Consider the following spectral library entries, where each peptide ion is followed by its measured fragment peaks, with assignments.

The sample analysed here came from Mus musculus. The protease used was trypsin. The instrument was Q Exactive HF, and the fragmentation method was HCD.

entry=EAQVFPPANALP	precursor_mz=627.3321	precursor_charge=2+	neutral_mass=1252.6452
m/z (Th);int [%];Ion
1043.46;19.24;
1038.54;14.47;
1025.50;16.33;b10
954.47;9.95;b9
942.41;22.88;
941.41;13.00;
909.49;8.11;
892.49;11.38;
840.42;14.94;b8
829.36;8.82;
828.36;27.15;
827.36;9.12;
814.42;11.81;
779.41;21.53;
713.41;18.86;
711.38;20.68;
701.33;13.75;
700.34;10.41;
679.38;39.16;y7
672.34;8.28;b6
616.34;9.85;
598.30;22.00;
592.24;17.91;
575.28;29.39;b5
564.32;56.88;int(PPANAL)
552.30;11.31;
547.29;28.71;a5
536.32;25.29;
522.23;10.36;
501.77;11.80;
451.23;100.00;int(PPANA)
439.22;11.83;
430.25;52.54;
428.21;23.85;b4
423.24;23.43;
413.22;8.11;int(FPPA)
410.20;36.84;b4-H2O
404.21;7.78;
400.22;7.59;a4
382.21;19.60;
380.19;59.52;int(PPAN)
354.18;11.46;int(PANA)
352.20;8.11;
348.16;7.89;
339.14;20.31;
329.15;34.84;b3
311.13;54.64;b3-H2O
305.05;36.01;
299.17;10.00;int(AQV)
283.14;17.05;int(PAN)
276.16;10.14;
266.15;24.72;int(PPA)
258.15;11.66;
247.14;11.07;
233.17;8.00;
229.15;11.71;y2
221.08;8.55;
215.14;13.05;
210.19;72.90;
207.11;43.51;
187.14;47.97;
183.08;8.69;b2-H2O
175.12;8.53;
147.11;39.14;
$$$$
P(correct): 99%

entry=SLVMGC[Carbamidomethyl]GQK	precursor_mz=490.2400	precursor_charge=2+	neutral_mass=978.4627
m/z (Th);int [%];Ion
820.26;2.68;
779.35;55.76;y7
774.34;3.13;
761.22;4.54;
749.22;11.03;
721.31;3.58;
714.76;6.71;
713.19;2.78;
703.31;2.51;
680.29;55.08;y6
634.12;2.50;
590.27;12.72;
582.30;3.03;
571.32;3.80;
549.25;42.97;y5
522.22;3.40;
492.22;5.90;y4
473.23;2.37;
471.03;2.39;
445.15;2.49;
432.20;5.49;
419.99;10.62;
402.64;4.11;
401.99;2.67;
385.26;3.16;
376.13;2.44;
374.61;3.86;
349.10;3.11;int(MGC[Carbamidomethyl])
339.25;3.16;
332.19;8.27;y3
305.05;13.72;
300.19;8.17;b3
297.04;2.82;
286.16;7.03;
271.95;2.51;
262.02;2.61;
258.15;4.12;y2-NH3
255.17;2.46;
246.13;3.09;
246.08;3.33;
231.12;2.56;int(VM)
227.19;10.47;
218.06;3.62;int(GC[Carbamidomethyl])
216.10;4.36;
210.03;7.51;
203.12;8.56;int(VM-CO)
201.12;44.75;b2
199.61;2.62;
197.14;3.12;
187.04;3.31;
185.17;4.42;
179.05;4.88;
178.05;17.92;
176.02;3.71;
175.12;17.68;
173.13;100.00;a2
171.11;3.39;
169.13;2.41;
160.04;3.93;
159.08;2.44;
158.09;3.73;
155.12;5.35;
147.11;6.86;y1
143.12;13.87;
$$$$
P(correct): 99%

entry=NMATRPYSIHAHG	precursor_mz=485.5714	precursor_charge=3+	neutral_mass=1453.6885
m/z (Th);int [%];Ion
997.52;25.95;
969.53;14.28;
926.48;22.52;
898.49;7.67;
881.43;7.39;y8
874.43;9.89;
825.46;7.41;
789.43;9.89;
728.41;17.79;
675.82;7.98;
671.33;8.33;b6
621.31;5.47;y6
615.32;100.00;
605.31;58.54;y11++
596.31;6.59;y11-H2O++
569.79;33.20;y10++
553.80;12.26;
518.27;7.35;int(TRPY)
499.26;6.19;
476.65;27.15;
467.65;9.53;
463.75;8.97;
463.20;5.41;
458.28;5.17;
450.88;9.28;
448.14;16.82;
439.67;10.22;
439.63;6.92;
439.17;5.38;
439.14;10.73;
421.20;11.25;y4
421.14;8.60;
403.15;5.30;
308.16;17.16;
305.06;8.17;
284.14;19.97;y3
283.08;11.57;
274.14;7.28;
269.14;11.24;
267.12;6.92;
249.10;10.85;
246.09;8.42;b2
244.17;6.05;
242.11;9.61;
239.09;10.05;
229.06;5.37;b2-NH3
225.09;13.15;
218.10;27.05;a2
213.10;61.62;y2
209.99;38.92;
209.98;15.12;
209.10;13.42;
197.09;5.29;
195.09;5.97;y2-H2O
187.11;11.99;
183.15;7.56;
181.11;5.87;
178.05;7.80;
175.12;7.18;
170.09;53.37;
169.10;5.87;
159.06;11.99;
153.07;14.31;
147.11;6.35;
$$$$
P(correct): 99%